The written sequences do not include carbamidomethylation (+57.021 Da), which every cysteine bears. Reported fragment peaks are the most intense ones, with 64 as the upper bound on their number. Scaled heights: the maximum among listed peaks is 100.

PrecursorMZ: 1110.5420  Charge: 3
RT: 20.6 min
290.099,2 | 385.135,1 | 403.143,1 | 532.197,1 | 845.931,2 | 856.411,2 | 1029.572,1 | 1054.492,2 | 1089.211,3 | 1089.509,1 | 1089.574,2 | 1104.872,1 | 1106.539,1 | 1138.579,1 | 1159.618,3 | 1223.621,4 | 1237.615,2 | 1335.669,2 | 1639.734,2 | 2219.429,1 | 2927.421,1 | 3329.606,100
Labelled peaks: 1223.621 [y11]; 845.931 [y17^2+]; 1138.579 [y24^2+]; 1237.615 [y26^2+]; 1335.669 [y28^2+]; 2927.421 [y30]; 403.143 [b4]; 532.197 [b5]; 856.411 [b8]; 1054.492 [b10]; 1639.734 [b17]; 1159.618 [y11-64]; 385.135 [b4-18]; 1089.211 [p-64^3+]; 1104.872 [p-17^3+]; 3329.606 [p]
Interpretation: (ac)-ASSDEKPVPTPASTGGDGGPAGKPTTTSTM(ox)LLDK
Conf.: 60%
Could also be: another sequence or form, 40%
Precursor neutral mass: 3328.604 Da

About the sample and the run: Experimental condition: organism: Hordeum vulgare; strain: Golden Promise; material: embryo; extract: phosphopeptide enrichment (HAMMOC, titania). The digest was prepared with trypsin. Tandem mass spectra were obtained on TripleTOF 5600.